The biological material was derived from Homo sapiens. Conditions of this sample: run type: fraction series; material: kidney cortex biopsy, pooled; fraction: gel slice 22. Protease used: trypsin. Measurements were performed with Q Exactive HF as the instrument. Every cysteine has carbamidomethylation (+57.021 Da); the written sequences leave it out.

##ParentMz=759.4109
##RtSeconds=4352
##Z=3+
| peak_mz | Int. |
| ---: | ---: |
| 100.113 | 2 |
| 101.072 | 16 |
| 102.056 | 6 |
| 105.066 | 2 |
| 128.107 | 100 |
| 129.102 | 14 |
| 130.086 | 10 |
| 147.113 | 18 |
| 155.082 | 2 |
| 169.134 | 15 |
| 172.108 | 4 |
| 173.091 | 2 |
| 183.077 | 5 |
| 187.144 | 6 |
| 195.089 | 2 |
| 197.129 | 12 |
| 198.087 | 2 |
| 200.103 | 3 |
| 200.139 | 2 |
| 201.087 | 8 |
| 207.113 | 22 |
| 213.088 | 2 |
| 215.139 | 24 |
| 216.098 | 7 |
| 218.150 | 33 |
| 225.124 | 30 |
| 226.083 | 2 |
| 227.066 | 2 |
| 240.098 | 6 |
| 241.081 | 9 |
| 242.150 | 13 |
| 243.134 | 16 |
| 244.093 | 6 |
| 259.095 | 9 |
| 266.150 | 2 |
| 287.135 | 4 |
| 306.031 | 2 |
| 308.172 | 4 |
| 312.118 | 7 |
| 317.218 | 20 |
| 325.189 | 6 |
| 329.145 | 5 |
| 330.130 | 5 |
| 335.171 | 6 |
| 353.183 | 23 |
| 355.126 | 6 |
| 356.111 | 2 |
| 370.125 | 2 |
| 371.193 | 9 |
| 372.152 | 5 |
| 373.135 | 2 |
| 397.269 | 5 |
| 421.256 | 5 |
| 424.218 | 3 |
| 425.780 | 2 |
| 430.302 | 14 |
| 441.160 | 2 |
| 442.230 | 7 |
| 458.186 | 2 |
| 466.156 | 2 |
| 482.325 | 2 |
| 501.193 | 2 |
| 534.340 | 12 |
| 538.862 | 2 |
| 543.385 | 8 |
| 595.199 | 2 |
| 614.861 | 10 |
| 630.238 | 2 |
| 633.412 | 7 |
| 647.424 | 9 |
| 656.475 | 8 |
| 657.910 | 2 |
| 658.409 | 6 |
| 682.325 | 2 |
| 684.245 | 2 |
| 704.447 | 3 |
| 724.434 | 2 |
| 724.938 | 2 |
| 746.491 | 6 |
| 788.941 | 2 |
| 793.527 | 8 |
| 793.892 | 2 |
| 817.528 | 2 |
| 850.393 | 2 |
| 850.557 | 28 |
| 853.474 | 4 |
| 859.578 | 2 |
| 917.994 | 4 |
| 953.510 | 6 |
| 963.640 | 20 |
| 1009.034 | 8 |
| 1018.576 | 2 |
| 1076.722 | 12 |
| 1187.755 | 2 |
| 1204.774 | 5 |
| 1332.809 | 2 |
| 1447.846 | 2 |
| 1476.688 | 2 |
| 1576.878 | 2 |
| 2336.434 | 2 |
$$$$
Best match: (ac)-ISQAEEEDQQLLGHLLLVAK 85%
Mods: acetylation on the N-terminus
Error: +2.1 ppm
Bond coverage: 17 of 19
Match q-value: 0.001
Protein: Adenosine 5'-monophosphoramidase HINT2 (HINT2, Q9BX68)
Order taken from the database: I1-S2, D8-Q9
Peak assignments:
Q immonium	101.072
E immonium	102.056
a1	128.107
y1-H2O	129.102
y1-NH3	130.086
y1	147.113
internal QA-CO	172.108
internal AE-CO	173.091
internal AE-H2O	183.077
internal GH	195.089
internal SQ-H2O	198.087
internal QA	200.103
y2-H2O	200.139
internal AE	201.087
a2	215.139
internal SQ	216.098
y2	218.150
b2-H2O	225.124
internal EE-H2O	241.081
internal QL	242.150
b2	243.134
internal DQ	244.093
internal EE	259.095
internal SQA	287.135
internal LGH	308.172
internal AEE-H2O	312.118
y3	317.218
internal QAE	329.145
internal AEE	330.130
b3-H2O	353.183
internal EDQ-H2O	355.126
b3	371.193
internal DQQ	372.152
internal EDQ	373.135
y7++	397.269
internal LLGH	421.256
b4-H2O	424.218
y8++	425.780
y4	430.302
b4	442.230
internal QAEE	458.186
y9++	482.325
internal EDQQ	501.193
y10++	538.862
y5	543.385
y6	656.475
y12-NH3++	658.409
y13++	724.434
y13++ M+1	724.938
y14++	788.941
y7	793.527
y8	850.557
y15++	853.474
y16++	917.994
y17++	953.510
y9	963.640
y18-NH3++	1009.034
y10	1076.722
y11-NH3	1187.755
y11	1204.774
y13	1447.846
y14	1576.878